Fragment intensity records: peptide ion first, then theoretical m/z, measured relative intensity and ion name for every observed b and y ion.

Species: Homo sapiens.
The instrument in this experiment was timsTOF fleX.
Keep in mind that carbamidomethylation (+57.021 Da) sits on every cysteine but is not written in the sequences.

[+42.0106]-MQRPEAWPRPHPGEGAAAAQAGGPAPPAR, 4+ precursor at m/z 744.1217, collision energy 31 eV
304.679 39 y6++
333.190 27 y7++
343.209 20 y3
361.701 49 y8++
378.179 23 b6++
440.262 24 y4
496.767 58 y11++
511.299 27 y5
608.352 29 y6
665.373 48 y7
684.313 22 b5
714.851 20 b11++
722.394 100 y8
793.432 26 y9
920.439 29 b16++
921.490 16 y10
955.958 22 b17++
991.476 20 b18++
992.527 18 y11
1026.995 24 b19++
1091.024 26 b20++
1126.542 19 b21++
1155.053 22 b22++
1183.564 17 b23++
1194.584 18 b9
1267.609 38 b25++

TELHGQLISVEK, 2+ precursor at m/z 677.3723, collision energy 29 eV
481.241 100 b4
538.262 38 b5
666.321 72 b6
779.405 59 b7
816.483 49 y7
873.504 74 y8
1010.563 38 y9
1207.632 44 b11

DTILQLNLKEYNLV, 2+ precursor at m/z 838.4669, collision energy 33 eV
443.250 94 b4
571.309 52 b5
637.319 100 y5
684.393 71 b6
765.414 36 y6
798.436 81 b7
992.541 60 y8
1105.625 81 y9
1346.768 46 y11
1445.763 27 b12

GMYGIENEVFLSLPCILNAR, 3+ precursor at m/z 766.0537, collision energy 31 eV
352.133 29 b3
360.199 16 y3
409.154 15 b4
422.229 68 y7++
473.283 18 y4
478.771 39 y8++
522.238 33 b5
586.367 18 y5
746.398 17 y6
765.324 21 b7
766.419 21 y13++
823.440 11 y14++
843.451 100 y7
887.961 21 y15++
894.366 36 b8
956.535 3 y8
973.014 26 y17++
993.435 21 b9
1043.567 26 y9
1140.503 31 b10
1156.651 19 y10
1253.587 9 b11
1303.719 7 y11
1340.619 13 b12
1453.703 4 b13

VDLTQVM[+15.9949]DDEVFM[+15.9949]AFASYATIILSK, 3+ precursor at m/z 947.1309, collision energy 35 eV
347.229 58 y3
460.313 74 y4
557.293 53 b5
573.397 42 y5
642.864 65 y12++
656.361 64 b6
674.445 51 y6
716.381 56 y13++
745.482 100 y7
789.915 50 y14++
803.397 53 b7
839.450 49 y15++
908.545 44 y8
918.424 16 b8
995.577 57 y9
1066.614 44 y10
1092.516 50 y19++
1162.493 26 b10
1213.683 7 y11
1261.562 17 b11
1284.720 28 y12
1408.630 34 b12
1626.703 64 b14

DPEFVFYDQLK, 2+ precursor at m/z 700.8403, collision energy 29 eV
260.197 29 y2
342.130 58 b3
489.198 37 b4
503.282 67 y4
588.266 23 b5
666.346 36 y5
735.335 35 b6
813.414 60 y6
898.398 36 b7
912.483 100 y7
1059.551 15 y8

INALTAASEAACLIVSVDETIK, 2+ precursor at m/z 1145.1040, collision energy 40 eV
361.245 41 y3
412.255 36 b4
513.303 38 b5
584.340 39 b6
605.314 44 y5
655.377 36 b7
704.383 100 y6
742.409 38 b8
791.415 52 y7
871.452 24 b9
890.483 31 y8
942.489 84 b10
1003.567 44 y9
1116.651 9 y10
1276.682 49 y11
1347.719 41 y12
1498.793 41 b15
1547.799 64 y14

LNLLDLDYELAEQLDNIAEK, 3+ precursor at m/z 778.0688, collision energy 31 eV
341.218 59 b3
347.193 69 y3
454.302 50 b4
460.277 16 y4
530.269 60 y9++
569.329 65 b5
622.330 50 y11++
682.413 38 b6
689.346 58 y6
797.440 38 b7
802.430 69 y7
930.489 100 y8
960.504 58 b8
996.494 28 y17++
1053.036 9 y18++
1059.532 80 y9
1089.546 46 b9
1110.057 65 y19++
1130.569 36 y10
1202.630 55 b10
1273.667 32 b11
1402.710 57 b12

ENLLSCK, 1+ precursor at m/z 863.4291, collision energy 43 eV
357.177 33 b3
394.175 70 y3
557.293 100 b5
620.344 49 y5
717.324 54 b6

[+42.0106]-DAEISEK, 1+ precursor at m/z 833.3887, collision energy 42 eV
276.155 100 y2
358.124 80 b3
363.187 12 y3
471.209 82 b4
476.271 83 y4
558.241 84 b5
605.314 71 y5
687.283 69 b6

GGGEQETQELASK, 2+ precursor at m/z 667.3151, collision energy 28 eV
234.145 46 y2
301.114 100 b4
418.266 61 y4
429.173 53 b5
547.309 49 y5
558.215 45 b6
659.263 25 b7
675.367 30 y6
776.415 78 y7
787.322 80 b8
905.457 79 y8
916.364 33 b9
1029.448 47 b10
1033.516 47 y9
1100.485 7 b11
1187.517 26 b12

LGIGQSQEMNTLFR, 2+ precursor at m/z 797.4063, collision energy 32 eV
322.187 62 y2
341.218 100 b4
435.271 32 y3
469.277 71 b5
536.319 39 y4
650.362 61 y5
684.367 77 b7
781.403 69 y6
813.410 94 b8
910.445 96 y7
1038.504 12 y8
1125.536 99 y9
1159.541 29 b11
1253.594 67 y10
1310.616 24 y11

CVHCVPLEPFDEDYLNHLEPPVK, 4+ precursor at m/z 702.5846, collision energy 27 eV
440.287 9 y4
557.196 49 b4
656.264 49 b5
866.401 35 b7
906.944 100 y15++
971.465 81 y16++
995.444 56 b8

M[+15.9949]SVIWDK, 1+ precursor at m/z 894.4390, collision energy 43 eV
334.143 100 b3
447.227 75 b4
448.219 66 y3
561.303 52 y4
633.307 47 b5
660.372 41 y5
747.404 43 y6
748.333 52 b6